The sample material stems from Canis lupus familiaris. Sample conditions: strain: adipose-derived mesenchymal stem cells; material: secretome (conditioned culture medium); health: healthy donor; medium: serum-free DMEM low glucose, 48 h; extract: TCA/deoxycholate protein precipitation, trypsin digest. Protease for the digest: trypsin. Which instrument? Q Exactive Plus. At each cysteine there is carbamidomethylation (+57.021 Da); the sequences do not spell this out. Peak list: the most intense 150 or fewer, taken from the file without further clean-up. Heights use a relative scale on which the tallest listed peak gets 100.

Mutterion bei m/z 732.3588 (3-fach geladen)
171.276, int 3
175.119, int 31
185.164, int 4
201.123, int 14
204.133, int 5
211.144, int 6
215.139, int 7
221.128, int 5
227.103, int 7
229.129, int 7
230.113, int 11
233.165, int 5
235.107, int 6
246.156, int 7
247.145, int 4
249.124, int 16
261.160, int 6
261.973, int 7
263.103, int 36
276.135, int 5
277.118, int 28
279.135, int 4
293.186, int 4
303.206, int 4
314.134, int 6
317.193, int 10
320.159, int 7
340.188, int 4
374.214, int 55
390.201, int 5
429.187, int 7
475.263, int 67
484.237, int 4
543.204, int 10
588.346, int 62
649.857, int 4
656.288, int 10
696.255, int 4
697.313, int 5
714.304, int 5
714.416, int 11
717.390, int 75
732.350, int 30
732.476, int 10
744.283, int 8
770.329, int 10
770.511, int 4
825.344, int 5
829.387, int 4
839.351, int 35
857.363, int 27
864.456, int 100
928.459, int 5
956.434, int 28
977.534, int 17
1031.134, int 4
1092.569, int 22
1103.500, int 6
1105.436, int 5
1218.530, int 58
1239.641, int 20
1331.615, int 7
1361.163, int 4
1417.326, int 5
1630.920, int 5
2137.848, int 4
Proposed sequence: LPESGGDNSVFDIFELTGAAR (almost certain)
Mods: none | Calculated monoisotopic mass: 2194.0542 Da | Error: +0.2 ppm | Cleavages seen: 17 of 20 | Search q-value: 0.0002 | Residues whose order the peaks leave open: L1-P2, S4-G5, G6-D7
Annotated peaks:
- y1, 175.119
- b2, 211.144
- internal LT, 215.139
- internal PE, 227.103
- y2-NH3, 229.129
- internal TGA, 230.113
- internal IF-CO, 233.165
- internal FD-CO, 235.107
- y2, 246.156
- internal VF, 247.145
- internal FE-CO, 249.124
- internal IF, 261.160
- internal FD, 263.103
- internal FE, 277.118
- internal PES, 314.134
- y3, 317.193
- b3, 340.188
- y4, 374.214
- internal IFE, 390.201
- y5, 475.263
- b5, 484.237
- internal PESGGD, 543.204
- y6, 588.346
- b7, 656.288
- y7, 717.390
- b8, 770.329
- b9-H2O, 839.351
- b9, 857.363
- y8, 864.456
- b10, 956.434
- y9, 977.534
- y10, 1092.569
- b11, 1103.500
- b12, 1218.530
- y11, 1239.641
- b13, 1331.615